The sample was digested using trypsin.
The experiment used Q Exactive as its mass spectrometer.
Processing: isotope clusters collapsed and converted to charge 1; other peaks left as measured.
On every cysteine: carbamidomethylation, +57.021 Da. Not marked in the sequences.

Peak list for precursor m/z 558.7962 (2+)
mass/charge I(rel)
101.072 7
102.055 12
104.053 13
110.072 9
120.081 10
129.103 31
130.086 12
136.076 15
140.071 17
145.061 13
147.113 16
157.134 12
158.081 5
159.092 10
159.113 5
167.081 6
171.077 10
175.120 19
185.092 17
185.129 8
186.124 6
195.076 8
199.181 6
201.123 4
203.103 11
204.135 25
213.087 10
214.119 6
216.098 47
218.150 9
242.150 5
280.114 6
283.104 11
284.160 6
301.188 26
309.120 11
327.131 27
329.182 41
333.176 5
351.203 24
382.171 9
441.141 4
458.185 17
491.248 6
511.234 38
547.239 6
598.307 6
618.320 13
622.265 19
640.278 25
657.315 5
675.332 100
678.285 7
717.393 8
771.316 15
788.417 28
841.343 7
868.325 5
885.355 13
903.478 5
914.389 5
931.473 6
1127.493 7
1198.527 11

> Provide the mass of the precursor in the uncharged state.
In daltons, 1115.578, from (m/z − 1.00728) × 2.

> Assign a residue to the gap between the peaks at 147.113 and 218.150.
The gap comes to 71.037. The residue that fits is alanine (A), residue mass 71.037.

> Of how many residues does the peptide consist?
12 residues long.

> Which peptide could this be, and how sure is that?
SGAIIPSSADAK
Confidence: high

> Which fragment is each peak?
129.103,y1-18
130.086,y1-17
145.061,b2
147.113,y1
201.123,y2-17
216.098,b3
218.150,y2
242.150,int(GAI)
301.188,a4
329.182,b4
333.176,y3
458.185,int(PSSAD)
491.248,y5
657.315,y7-18
675.332,y7
788.417,y8

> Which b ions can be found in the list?
b2, b3 and b4.

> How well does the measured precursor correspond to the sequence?
Using the theoretical m/z of 558.7984, one obtains an error of -3.9 ppm.

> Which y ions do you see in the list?
y1, y2, y3, y5, y7 and y8.